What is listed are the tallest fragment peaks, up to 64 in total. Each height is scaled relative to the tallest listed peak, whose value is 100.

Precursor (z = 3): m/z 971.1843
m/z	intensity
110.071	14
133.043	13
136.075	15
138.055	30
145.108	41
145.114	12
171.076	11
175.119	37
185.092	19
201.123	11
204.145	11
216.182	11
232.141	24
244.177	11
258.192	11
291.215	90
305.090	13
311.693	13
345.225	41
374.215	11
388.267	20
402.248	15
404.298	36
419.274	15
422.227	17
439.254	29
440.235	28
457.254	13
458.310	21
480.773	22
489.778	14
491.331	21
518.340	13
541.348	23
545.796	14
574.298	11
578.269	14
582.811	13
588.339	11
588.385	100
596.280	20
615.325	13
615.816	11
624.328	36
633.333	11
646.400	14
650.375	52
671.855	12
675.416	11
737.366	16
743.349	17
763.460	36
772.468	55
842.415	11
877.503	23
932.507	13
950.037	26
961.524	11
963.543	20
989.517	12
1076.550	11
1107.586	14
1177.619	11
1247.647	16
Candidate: (itraq4)-AHSPILNTEGTVIGTVTSGC(cam)PSPSLK(itraq4)
Posterior probability: 99%
Precursor mass error: -1.8 ppm
Backbone bonds with an ion: 17 of 25
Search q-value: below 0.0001
Measured neutral mass: 2910.531 Da
Residues whose order the peaks leave open: A1-S3, P4-I5, V12-T17
Ion assignments: 291.22 [y1]; 404.30 [y2]; 491.33 [y3]; 588.39 [y4]; 675.42 [y5]; 772.47 [y6]; 932.51 [y7]; 989.52 [y8]; 1076.55 [y9]; 440.24 [b3]; 650.38 [b5]; 763.46 [b6]; 877.50 [b7]; 439.25 [b7^2+]; 489.78 [b8^2+]; 1107.59 [b9]; 582.81 [b10^2+]; 633.33 [b11^2+]; 422.23 [b3-H2O]; 961.52 [b8-NH3]; 480.77 [b8-H2O^2+]; 574.30 [b10-NH3^2+]; 1247.65 [b11-H2O]; 624.33 [b11-H2O^2+]; 185.09 [SP internal]; 201.12 [TV internal]; 305.09 [SGC(cam) internal]; 110.07 [imm. H]; 133.04 [imm. C(cam)]; 145.11 [tag ion]

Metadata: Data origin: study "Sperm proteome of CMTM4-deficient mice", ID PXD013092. The sample derives from Mus musculus. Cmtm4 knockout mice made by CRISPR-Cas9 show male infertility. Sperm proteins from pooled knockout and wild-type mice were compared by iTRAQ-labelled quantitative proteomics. Sample conditions: material: sperm; itraq mix: Cmtm4 knockout and wild type. Enzyme: trypsin. Spectrometer: Q Exactive.